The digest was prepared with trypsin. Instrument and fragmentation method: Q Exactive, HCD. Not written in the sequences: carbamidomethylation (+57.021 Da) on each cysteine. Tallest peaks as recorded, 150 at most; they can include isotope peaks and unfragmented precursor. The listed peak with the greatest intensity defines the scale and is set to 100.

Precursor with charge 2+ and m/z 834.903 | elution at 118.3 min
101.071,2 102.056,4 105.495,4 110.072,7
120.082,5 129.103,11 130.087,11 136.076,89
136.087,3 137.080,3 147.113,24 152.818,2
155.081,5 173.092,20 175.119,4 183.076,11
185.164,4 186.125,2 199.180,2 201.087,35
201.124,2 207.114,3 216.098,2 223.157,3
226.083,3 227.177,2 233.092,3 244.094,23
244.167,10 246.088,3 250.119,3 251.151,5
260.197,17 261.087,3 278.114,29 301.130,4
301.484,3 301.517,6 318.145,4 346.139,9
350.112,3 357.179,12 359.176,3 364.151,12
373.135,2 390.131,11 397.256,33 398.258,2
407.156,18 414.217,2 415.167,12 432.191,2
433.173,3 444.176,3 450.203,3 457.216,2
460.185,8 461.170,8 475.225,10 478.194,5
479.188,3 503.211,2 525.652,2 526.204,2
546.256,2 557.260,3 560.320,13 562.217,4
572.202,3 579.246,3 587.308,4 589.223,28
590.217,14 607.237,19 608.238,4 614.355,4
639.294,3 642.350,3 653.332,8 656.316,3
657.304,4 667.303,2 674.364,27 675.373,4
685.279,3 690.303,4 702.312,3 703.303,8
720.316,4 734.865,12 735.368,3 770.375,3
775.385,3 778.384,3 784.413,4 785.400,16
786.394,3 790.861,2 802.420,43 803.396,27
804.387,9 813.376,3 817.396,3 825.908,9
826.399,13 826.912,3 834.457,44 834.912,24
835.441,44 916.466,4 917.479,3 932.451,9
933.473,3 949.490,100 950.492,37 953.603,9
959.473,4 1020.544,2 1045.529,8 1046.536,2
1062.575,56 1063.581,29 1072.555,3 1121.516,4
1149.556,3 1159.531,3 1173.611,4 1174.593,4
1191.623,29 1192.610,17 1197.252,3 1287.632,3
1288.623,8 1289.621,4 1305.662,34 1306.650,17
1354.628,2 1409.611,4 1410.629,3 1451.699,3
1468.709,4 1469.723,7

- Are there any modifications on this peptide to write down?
  No modifications to list.

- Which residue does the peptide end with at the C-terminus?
  Lysine (K).

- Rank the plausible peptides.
  EAYNELFQNYHIK (99%)

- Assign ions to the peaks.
  101.071 -> immonium Q | 102.056 -> a1 | 110.072 -> immonium H | 120.082 -> immonium F | 129.103 -> y1-H2O | 130.087 -> y1-NH3 | 136.076 -> immonium Y | 137.080 -> immonium Y isotope | 147.113 -> y1 | 173.092 -> a2 | 183.076 -> b2-H2O | 201.087 -> b2 | 216.098 -> internal NE-CO | 223.157 -> internal HI-CO | 226.083 -> internal NE-H2O | 244.094 -> internal NE | 250.119 -> internal YN-CO | 251.151 -> internal HI | 260.197 -> y2 | 278.114 -> internal YN | 301.130 -> internal YH | 346.139 -> b3-H2O | 357.179 -> internal NEL | 364.151 -> b3 | 397.256 -> y3 | 398.258 -> y3 isotope | 407.156 -> internal YNE | 414.217 -> internal YHI | 460.185 -> b4-H2O | 461.170 -> b4-NH3 | 478.194 -> b4 | 560.320 -> y4 | 579.246 -> a5 | 587.308 -> y9-H2O 2+ | 589.223 -> b5-H2O | 607.237 -> b5 | 608.238 -> b5 isotope | 653.332 -> y10 2+ | 674.364 -> y5 | 675.373 -> y5 isotope | 702.312 -> b6-H2O | 720.316 -> b6 | 734.865 -> y11 2+ | 735.368 -> y11 2+ isotope | 785.400 -> y6-NH3 | 802.420 -> y6 | 826.399 -> parent-NH3 2+ | 949.490 -> y7 | 950.492 -> y7 isotope | 1062.575 -> y8 | 1063.581 -> y8 isotope | 1173.611 -> y9-H2O | 1174.593 -> y9-NH3 | 1191.623 -> y9 | 1288.623 -> y10-NH3 | 1289.621 -> y10-NH3 isotope | 1305.662 -> y10 | 1409.611 -> b11 | 1451.699 -> y11-NH3

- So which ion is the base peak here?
  That's y7 at m/z 949.490, in other words the last 7 residues (FQNYHIK), charge 1+.

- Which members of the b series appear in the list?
  b2, b3, b4, b5, b6 and b11.